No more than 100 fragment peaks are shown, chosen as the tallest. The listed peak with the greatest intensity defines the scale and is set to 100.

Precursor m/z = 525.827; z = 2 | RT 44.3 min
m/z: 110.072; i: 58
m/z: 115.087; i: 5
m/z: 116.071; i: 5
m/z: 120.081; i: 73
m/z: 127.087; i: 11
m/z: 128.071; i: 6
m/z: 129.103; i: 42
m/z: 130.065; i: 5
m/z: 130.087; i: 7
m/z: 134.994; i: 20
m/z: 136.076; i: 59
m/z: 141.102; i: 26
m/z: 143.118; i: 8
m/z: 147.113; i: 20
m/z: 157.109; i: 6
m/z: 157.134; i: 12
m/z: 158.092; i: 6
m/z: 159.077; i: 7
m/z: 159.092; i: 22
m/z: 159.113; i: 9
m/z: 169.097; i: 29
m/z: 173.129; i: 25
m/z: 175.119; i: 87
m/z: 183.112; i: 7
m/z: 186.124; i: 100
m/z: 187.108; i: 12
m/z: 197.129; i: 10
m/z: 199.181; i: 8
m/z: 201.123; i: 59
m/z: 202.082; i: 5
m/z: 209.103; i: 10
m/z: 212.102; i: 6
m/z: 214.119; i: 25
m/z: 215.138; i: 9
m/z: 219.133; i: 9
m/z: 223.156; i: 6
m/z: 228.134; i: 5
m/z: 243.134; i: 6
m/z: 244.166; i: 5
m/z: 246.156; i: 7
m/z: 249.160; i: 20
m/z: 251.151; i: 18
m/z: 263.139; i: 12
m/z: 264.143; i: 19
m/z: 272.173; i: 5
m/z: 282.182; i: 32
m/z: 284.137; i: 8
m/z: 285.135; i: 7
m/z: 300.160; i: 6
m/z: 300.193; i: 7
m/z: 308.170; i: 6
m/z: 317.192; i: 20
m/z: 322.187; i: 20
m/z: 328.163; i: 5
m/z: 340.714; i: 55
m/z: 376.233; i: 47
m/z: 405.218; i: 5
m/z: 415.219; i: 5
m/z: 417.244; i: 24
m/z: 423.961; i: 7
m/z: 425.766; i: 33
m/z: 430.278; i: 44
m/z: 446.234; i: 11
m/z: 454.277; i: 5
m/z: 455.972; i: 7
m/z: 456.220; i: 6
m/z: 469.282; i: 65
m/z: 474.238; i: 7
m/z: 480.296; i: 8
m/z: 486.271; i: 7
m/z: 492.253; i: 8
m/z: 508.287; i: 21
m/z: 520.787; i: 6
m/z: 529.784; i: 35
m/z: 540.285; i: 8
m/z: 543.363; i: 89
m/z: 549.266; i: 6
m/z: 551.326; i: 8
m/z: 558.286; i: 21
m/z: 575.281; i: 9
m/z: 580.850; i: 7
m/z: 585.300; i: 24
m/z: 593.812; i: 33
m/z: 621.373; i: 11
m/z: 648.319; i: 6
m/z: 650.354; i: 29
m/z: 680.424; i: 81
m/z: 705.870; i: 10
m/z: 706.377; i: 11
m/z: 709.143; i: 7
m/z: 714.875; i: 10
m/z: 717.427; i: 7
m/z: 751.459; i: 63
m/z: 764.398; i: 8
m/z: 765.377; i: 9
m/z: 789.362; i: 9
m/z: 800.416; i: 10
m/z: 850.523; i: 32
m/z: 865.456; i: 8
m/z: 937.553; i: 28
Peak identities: [(175.119, "y1 +R"), (246.156, "y2 +A"), (317.192, "y3 +A"), (430.278, "y4 +L"), (543.363, "y5 +L"), (680.424, "y6 +H"), (340.714, "y6^2"), (751.459, "y7 +A"), (376.233, "y7^2"), (850.523, "y8 +V"), (425.766, "y8^2"), (937.553, "y9 +S"), (469.282, "y9^2"), (201.123, "b2 +IS"), (300.193, "b3 +V"), (508.287, "b5 +AH"), (621.373, "b6 +L"), (157.109, "y1-H2O"), (158.092, "y1-NH3"), (183.112, "b2-H2O"), (282.182, "b3-H2O"), (173.129, "a2"), (480.296, "a5"), (159.113, "int. SV-CO"), (169.097, "int. SV-H2O"), (187.108, "int. SV"), (209.103, "int. AH"), (223.156, "int. HL-CO"), (251.151, "int. HL"), (308.170, "int. VAH"), (322.187, "int. AHL"), (110.072, "immonium H")]
Interpretation: ISVAHLLAAR (confidence 99%)
Mods: none; Formula: C47H83N15O12; Theoretical neutral mass: 1049.6346 Da; Cleavages seen: 9 of 9; Species: Homo sapiens; Precursor neutral mass: 1049.639 Da

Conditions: organism=Homo sapiens. Method used for fragmentation: HCD.